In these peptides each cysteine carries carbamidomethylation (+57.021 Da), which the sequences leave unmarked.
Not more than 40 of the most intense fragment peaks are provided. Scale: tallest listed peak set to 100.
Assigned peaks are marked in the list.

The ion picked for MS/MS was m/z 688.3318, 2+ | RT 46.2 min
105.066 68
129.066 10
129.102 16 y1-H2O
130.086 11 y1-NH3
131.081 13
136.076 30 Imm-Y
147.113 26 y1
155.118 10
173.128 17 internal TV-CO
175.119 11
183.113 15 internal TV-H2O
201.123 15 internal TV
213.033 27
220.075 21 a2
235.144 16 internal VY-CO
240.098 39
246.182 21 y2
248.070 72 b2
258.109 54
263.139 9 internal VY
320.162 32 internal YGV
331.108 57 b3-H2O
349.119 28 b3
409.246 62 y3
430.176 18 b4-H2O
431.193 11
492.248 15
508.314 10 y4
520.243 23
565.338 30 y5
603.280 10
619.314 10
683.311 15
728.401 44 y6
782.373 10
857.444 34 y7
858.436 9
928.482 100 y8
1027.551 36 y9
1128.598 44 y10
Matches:
- SCTVAEYGVYVK: 0.99
Modifications: only the fixed ones; Calculated monoisotopic mass: 1374.6490 Da; Mass error: +0.1 ppm; Matched intensity: 69%; Bond coverage: 10 of 11; Protein match: Haptoglobin (LOC113935937, A0A6J2EZV6)

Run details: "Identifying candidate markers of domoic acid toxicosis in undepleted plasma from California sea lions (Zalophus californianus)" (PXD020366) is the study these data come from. Organism: Zalophus californianus. Re-analysis of undepleted plasma from California sea lions with or without chronic domoic acid toxicosis, to find candidate protein markers of the disease. 31 plasma samples (14 with toxicosis, 17 without) were analysed in randomized order by label-free shotgun proteomics, with a pooled sample as technical replicate. Experimental condition: material: plasma, undepleted. Digestion of the proteins employed trypsin. Spectra were acquired on Orbitrap Fusion Lumos.